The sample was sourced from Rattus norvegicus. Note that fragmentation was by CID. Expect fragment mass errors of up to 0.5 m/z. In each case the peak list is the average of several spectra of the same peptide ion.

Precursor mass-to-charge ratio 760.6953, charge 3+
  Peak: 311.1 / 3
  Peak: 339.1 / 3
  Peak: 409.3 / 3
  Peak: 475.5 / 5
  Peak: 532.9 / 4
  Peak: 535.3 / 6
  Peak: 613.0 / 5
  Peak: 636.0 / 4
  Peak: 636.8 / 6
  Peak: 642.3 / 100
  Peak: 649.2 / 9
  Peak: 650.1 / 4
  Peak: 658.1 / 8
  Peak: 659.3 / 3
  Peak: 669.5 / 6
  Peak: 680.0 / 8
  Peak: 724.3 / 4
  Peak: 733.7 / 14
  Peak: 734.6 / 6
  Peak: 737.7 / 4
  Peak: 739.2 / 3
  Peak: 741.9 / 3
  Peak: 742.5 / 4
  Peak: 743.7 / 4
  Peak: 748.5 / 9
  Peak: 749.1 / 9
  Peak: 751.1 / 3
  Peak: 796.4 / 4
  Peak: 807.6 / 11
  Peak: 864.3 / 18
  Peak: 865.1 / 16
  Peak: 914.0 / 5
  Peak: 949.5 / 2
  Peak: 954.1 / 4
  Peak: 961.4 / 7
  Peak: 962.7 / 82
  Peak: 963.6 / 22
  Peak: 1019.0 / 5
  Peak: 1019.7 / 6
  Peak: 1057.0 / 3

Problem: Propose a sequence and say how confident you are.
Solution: ENLPVNFELC[+57.0215]DPDSQLPHR, probability 99%

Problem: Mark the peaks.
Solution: b3-H2O 339.1, y3 409.3, b5-H2O 535.3, y10^2+ 613.0, y16^3+ 642.3, b6-H2O 649.2, b6-H2O iso1 650.1, y11^2+ 669.5, y12^2+ 733.7, b7-H2O 796.4, y13^2+ 807.6, y14^2+ 864.3, y15^2+ 914.0, y8 949.5, y16^2+ 962.7, y17^2+ 1019.0